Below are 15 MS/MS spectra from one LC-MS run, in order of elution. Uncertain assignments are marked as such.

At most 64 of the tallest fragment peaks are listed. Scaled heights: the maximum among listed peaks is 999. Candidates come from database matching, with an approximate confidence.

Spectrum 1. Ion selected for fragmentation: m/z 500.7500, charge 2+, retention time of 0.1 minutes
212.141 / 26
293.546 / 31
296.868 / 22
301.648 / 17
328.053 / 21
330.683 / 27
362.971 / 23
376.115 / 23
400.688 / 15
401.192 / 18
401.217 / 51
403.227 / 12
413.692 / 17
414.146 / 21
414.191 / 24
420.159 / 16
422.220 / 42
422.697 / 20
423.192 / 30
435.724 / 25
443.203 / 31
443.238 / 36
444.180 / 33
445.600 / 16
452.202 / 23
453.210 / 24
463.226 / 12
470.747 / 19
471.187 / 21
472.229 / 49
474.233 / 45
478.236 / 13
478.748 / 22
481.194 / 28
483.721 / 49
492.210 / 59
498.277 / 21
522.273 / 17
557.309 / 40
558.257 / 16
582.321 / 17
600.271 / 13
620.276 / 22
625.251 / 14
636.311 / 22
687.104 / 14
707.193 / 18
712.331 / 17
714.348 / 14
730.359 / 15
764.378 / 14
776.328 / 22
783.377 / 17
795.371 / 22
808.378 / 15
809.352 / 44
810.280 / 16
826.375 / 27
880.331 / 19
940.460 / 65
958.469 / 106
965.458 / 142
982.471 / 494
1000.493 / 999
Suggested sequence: none found
Measured neutral mass: 999.485 Da

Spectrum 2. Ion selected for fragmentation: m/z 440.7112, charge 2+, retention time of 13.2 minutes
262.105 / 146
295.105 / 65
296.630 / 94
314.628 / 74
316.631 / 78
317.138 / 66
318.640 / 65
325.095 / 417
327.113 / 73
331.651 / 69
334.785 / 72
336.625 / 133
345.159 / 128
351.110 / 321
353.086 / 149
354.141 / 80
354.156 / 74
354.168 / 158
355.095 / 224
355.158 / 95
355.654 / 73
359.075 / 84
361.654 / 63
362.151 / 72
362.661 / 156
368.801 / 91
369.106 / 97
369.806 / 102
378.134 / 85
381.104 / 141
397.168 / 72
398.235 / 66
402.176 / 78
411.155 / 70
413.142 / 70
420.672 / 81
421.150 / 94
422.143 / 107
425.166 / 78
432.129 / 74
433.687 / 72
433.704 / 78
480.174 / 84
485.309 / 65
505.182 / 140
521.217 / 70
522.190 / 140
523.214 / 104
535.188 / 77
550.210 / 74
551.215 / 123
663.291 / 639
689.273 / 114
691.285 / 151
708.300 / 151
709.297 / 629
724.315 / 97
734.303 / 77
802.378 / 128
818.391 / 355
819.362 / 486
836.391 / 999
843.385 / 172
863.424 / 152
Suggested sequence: unassigned
Measured neutral mass: 879.408 Da

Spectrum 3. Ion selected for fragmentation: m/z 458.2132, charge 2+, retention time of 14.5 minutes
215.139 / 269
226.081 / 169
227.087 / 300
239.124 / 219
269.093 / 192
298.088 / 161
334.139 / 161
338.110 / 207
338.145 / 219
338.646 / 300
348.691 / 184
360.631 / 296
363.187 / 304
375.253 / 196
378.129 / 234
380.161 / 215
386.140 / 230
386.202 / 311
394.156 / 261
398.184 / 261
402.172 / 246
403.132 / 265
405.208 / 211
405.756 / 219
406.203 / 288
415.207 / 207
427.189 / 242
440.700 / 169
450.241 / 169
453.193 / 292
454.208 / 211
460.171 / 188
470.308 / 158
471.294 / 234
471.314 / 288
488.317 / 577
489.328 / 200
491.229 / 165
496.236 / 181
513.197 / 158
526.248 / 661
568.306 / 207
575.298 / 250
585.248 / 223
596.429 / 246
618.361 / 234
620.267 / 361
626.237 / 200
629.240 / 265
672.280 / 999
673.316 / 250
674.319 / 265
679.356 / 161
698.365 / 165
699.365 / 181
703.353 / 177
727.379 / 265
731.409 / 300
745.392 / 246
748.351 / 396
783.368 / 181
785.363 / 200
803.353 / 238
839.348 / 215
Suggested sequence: NQFYSEK (fair)
Measured neutral mass: 914.412 Da
Fragment matches: {"226.081": "b2-NH3", "363.187": "y3", "526.248": "y4", "673.316": "y5", "783.368": "y6-H2O"}

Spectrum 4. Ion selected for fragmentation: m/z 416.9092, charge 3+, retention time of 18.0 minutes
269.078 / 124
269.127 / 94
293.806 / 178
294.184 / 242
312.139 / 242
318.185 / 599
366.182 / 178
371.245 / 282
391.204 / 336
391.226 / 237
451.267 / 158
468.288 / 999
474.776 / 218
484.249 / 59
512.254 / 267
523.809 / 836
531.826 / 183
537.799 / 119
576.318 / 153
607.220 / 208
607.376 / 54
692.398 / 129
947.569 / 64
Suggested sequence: ERPELRPPVR (good)
Elemental formula: C54H93N19O15
Monoisotopic mass: 1247.7099 Da
Cleavages seen: 3 of 9
Measured neutral mass: 1247.706 Da
Fragment matches: {"269.127": "b2-NH3", "294.184": "internal PPV", "366.182": "b3-NH3", "371.245": "y3", "391.226": "b6++", "451.267": "y4-NH3", "512.254": "b4", "607.376": "y5-NH3"}

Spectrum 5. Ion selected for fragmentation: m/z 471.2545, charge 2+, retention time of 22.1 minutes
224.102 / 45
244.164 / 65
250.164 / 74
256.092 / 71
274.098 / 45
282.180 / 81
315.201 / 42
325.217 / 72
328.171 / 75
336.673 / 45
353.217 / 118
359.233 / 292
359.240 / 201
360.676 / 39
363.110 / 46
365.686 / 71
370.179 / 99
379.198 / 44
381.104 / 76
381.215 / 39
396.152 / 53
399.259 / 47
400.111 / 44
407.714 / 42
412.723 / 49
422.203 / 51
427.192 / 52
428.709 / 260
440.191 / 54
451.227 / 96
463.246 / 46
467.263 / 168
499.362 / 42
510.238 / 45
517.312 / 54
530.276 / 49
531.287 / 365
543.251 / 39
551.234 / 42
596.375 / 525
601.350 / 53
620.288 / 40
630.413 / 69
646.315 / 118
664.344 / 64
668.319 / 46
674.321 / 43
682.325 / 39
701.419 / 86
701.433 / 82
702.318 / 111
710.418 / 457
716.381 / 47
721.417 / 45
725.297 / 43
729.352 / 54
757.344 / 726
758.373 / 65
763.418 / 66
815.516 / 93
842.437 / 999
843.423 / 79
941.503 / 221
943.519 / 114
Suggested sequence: unidentified
Measured neutral mass: 940.494 Da

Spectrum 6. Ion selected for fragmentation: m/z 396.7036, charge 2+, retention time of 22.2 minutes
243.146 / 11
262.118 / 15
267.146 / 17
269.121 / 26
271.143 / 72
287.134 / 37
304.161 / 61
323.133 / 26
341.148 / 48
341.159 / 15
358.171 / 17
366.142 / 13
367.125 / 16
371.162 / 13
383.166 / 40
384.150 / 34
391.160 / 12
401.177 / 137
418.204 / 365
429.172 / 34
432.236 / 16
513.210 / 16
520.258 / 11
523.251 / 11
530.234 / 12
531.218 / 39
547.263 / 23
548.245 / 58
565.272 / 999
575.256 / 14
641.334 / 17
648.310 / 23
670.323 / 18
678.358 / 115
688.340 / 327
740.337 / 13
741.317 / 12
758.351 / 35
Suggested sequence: no peptide assigned
Measured neutral mass: 791.393 Da

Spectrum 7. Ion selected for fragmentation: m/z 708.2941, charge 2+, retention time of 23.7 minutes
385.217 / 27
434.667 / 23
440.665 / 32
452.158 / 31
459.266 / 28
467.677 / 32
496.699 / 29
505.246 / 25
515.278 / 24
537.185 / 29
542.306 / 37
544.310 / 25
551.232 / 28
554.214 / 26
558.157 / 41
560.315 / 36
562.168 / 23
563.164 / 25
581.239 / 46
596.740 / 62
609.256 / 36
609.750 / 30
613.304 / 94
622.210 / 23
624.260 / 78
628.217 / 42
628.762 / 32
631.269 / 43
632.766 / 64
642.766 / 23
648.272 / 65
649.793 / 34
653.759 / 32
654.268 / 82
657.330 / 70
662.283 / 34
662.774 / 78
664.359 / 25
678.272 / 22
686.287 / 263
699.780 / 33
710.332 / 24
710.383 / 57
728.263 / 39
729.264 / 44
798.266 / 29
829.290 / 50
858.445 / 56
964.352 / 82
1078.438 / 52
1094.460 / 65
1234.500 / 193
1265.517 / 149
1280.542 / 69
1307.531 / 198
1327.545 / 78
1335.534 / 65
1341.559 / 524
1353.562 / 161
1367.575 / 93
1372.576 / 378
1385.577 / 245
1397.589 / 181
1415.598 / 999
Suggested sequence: unknown
Measured neutral mass: 1414.574 Da

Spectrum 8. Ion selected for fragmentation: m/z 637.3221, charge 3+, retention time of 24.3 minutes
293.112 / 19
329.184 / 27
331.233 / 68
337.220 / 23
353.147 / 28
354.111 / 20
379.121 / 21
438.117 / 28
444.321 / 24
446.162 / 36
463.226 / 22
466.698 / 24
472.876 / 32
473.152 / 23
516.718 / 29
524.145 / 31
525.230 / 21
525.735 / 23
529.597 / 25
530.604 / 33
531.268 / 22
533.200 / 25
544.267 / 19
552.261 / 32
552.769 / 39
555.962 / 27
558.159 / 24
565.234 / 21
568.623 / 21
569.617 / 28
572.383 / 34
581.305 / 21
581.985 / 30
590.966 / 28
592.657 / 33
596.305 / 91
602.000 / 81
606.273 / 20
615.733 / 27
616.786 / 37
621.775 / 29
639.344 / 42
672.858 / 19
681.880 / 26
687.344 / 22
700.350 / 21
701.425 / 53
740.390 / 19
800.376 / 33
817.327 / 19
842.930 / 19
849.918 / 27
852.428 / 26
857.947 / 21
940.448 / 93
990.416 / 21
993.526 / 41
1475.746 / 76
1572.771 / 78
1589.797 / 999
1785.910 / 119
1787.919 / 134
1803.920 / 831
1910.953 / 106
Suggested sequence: not identified
Measured neutral mass: 1908.944 Da

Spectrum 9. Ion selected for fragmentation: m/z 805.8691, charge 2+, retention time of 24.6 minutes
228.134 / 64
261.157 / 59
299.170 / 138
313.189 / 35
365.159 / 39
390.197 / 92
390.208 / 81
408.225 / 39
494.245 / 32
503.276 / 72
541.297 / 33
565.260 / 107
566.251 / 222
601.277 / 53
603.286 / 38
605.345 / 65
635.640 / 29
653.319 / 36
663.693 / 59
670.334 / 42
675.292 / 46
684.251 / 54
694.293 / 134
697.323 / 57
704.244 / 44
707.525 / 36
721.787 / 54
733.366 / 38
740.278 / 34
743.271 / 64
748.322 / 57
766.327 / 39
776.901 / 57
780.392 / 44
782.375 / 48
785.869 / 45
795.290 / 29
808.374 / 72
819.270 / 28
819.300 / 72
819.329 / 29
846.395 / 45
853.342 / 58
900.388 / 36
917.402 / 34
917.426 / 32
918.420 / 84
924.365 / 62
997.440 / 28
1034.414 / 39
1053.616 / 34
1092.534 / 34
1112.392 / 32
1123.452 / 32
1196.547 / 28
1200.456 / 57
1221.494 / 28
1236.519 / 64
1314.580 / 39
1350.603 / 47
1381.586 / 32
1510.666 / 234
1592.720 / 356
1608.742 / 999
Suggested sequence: no confident match
Measured neutral mass: 1609.724 Da

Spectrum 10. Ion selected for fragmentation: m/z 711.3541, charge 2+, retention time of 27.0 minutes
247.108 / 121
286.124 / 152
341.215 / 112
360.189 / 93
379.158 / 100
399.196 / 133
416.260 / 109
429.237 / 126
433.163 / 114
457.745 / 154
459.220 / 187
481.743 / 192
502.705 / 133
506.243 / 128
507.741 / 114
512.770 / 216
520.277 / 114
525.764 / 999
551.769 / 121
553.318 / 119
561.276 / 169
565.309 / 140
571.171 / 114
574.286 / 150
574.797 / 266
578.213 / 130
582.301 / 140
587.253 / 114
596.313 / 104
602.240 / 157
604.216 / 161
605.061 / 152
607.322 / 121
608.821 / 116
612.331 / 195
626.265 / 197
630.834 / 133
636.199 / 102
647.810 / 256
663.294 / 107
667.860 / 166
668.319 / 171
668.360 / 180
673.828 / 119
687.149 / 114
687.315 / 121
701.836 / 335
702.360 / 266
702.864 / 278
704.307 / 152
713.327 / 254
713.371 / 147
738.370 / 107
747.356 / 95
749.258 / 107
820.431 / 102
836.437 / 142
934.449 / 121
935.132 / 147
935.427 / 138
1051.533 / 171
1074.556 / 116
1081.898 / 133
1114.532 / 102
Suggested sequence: GAGVSTTEGEVRMK (speculative)
Measured neutral mass: 1420.694 Da
Fragment matches: {"525.764": "y9++", "574.286": "b7", "673.828": "y13-H2O++", "702.360": "precursor-H2O++", "702.864": "precursor-H2O++ isotope"}

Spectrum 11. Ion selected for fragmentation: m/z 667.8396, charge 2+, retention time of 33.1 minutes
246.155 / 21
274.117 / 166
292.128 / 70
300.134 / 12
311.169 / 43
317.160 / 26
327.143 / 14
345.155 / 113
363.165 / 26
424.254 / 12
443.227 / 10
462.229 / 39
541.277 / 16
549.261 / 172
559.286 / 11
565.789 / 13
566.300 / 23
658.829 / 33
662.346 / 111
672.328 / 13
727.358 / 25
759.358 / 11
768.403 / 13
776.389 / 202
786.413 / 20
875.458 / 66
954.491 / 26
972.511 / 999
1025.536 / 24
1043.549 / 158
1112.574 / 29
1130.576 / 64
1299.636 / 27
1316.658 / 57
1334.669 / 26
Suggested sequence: unknown
Measured neutral mass: 1333.665 Da

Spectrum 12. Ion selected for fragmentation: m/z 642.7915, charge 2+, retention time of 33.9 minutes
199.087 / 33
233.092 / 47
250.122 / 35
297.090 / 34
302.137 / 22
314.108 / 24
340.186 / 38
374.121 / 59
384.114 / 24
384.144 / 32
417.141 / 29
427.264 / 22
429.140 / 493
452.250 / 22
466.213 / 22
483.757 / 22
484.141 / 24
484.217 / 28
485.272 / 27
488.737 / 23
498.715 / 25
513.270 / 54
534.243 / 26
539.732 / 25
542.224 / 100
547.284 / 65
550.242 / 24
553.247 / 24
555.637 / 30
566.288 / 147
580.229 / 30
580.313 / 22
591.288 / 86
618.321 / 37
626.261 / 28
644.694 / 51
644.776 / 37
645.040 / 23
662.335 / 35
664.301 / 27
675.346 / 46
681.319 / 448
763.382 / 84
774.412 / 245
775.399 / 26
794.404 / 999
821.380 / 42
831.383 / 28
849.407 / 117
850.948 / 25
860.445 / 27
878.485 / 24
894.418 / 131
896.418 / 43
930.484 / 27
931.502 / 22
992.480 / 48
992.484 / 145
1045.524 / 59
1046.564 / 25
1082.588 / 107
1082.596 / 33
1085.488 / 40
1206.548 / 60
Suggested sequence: no peptide assigned
Measured neutral mass: 1283.568 Da

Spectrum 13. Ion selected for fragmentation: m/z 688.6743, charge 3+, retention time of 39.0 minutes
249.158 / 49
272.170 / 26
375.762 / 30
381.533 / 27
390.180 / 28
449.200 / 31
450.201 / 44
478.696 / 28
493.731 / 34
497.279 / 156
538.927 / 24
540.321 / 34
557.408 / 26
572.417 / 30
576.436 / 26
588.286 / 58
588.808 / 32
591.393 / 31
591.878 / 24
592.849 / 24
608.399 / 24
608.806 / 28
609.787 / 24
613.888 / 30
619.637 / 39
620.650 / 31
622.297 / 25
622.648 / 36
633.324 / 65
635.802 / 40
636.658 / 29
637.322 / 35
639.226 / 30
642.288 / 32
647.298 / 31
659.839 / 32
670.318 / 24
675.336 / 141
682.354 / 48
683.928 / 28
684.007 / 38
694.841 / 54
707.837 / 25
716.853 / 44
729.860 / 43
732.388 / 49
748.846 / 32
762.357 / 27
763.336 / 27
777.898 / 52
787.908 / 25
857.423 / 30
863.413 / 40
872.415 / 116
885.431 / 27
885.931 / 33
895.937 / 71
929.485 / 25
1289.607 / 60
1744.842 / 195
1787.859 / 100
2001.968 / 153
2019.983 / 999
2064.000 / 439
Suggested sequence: unassigned
Measured neutral mass: 2063.001 Da

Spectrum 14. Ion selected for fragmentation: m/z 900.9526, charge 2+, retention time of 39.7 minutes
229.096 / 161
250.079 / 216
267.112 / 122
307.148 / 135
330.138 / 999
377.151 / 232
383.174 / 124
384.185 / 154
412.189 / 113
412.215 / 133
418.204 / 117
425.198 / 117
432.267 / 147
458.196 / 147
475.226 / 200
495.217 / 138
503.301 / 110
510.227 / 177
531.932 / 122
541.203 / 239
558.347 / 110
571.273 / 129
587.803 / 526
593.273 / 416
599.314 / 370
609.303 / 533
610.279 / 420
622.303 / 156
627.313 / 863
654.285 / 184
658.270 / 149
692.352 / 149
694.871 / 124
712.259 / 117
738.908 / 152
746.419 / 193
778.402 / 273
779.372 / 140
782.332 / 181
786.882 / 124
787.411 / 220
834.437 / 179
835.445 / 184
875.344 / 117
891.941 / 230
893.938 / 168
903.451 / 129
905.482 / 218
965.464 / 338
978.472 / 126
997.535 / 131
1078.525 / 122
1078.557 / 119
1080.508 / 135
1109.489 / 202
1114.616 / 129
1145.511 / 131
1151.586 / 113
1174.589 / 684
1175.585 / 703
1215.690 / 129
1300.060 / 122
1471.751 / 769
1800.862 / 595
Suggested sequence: unassigned
Measured neutral mass: 1799.891 Da

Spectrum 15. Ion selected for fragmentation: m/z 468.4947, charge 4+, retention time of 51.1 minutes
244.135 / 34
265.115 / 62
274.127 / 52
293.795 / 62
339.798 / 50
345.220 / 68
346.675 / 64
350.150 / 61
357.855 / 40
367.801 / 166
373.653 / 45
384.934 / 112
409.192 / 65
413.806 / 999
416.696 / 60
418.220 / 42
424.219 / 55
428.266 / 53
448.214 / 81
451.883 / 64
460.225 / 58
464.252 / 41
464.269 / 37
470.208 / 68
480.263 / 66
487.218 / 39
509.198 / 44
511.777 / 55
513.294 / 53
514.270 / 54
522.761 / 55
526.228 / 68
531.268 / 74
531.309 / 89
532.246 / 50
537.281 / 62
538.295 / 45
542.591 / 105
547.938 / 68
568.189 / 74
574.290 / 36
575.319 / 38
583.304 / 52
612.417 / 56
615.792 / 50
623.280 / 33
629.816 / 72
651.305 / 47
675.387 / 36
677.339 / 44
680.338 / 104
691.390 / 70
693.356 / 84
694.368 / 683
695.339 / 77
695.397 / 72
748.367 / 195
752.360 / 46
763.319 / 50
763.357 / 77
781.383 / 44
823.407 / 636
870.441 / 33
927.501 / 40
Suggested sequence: none found
Measured neutral mass: 1869.950 Da

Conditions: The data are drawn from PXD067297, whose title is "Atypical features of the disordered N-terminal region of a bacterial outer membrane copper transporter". The material is from Caulobacter vibrioides NA1000. Sample conditions: strain: NA1000; medium: PYE. The protease used was trypsin. The measurements were made on timsTOF Pro.